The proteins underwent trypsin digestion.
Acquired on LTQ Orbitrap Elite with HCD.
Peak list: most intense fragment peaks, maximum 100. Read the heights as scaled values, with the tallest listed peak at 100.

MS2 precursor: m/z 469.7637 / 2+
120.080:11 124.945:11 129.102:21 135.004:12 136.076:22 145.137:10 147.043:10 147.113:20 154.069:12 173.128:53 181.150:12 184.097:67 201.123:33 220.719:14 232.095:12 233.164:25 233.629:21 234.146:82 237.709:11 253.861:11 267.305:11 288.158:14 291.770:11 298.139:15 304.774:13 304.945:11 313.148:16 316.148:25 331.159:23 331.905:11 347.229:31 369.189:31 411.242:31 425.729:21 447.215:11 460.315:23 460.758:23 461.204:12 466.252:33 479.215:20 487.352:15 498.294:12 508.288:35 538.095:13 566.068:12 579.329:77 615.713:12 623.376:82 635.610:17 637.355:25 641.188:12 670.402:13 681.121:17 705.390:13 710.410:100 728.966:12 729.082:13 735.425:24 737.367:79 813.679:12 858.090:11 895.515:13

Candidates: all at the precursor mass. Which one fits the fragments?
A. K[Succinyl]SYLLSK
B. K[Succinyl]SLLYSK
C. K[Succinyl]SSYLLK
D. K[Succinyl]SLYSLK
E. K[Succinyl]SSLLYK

A, that is, K[Succinyl]SYLLSK. For the b and y ions, the match counts are 9 for A, 6 for B, 4 for C, 5 for D and 4 for E.

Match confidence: very high, 99%
Peak annotations:
147.113,y1 +K
234.146,y2 +S
347.229,y3 +L
460.315,y4 +L
623.376,y5 +Y
710.410,y6 +S
316.148,b2 +K[Succinyl]S
479.215,b3 +Y
705.390,b5 +LL
129.102,y1-H2O
298.139,b2-H2O
461.204,b3-H2O
201.123,a1
288.158,a2
460.758,precursor-H2O^2+
136.076,imm Y